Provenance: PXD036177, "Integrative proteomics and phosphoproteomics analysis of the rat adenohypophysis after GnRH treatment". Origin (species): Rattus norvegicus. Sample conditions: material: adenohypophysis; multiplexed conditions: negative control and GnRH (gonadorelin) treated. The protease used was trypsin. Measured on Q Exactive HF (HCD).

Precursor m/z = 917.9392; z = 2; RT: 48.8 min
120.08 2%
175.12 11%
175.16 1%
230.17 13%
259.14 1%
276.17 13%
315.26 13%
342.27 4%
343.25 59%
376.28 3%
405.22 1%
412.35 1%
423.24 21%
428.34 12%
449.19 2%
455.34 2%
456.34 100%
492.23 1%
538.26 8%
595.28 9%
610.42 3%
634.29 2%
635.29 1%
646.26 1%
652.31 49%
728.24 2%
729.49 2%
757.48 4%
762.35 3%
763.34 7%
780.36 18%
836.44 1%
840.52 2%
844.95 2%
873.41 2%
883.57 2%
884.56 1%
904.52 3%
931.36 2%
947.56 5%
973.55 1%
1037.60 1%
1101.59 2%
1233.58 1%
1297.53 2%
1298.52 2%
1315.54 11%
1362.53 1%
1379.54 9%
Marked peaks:
mz,ion
456.34,b2
343.25,b1
652.31,y6
423.24,y3
780.36,y7
276.17,y2
315.26,a1
230.17,intact tag
428.34,a2
175.12,y1
1315.54,y12-CH4SO
1379.54,y12
595.28,y5
538.26,y4
763.34,y7-NH3
757.48,b5
904.52,b6
762.35,y7-H2O
610.42,b4
120.08,imm. F
449.19,internal PGFM[Oxidation]
931.36,y8
729.49,a5
634.29,y6-H2O
728.24,internal PGFM[Oxidation]C[Trioxidation]Q
840.52,b6-CH4SO
259.14,y2-NH3
405.22,y3-H2O
Sequence: [TMT6plex]-IIPGFM[Oxidation]C[Trioxidation]QGGDFTR
P(correct): 0.90
Calculated monoisotopic mass: 1833.8592 Da
Share of listed intensity explained: 91%
Backbone bonds with an ion: 12 of 13
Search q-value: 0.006
Order taken from the database: P3-G4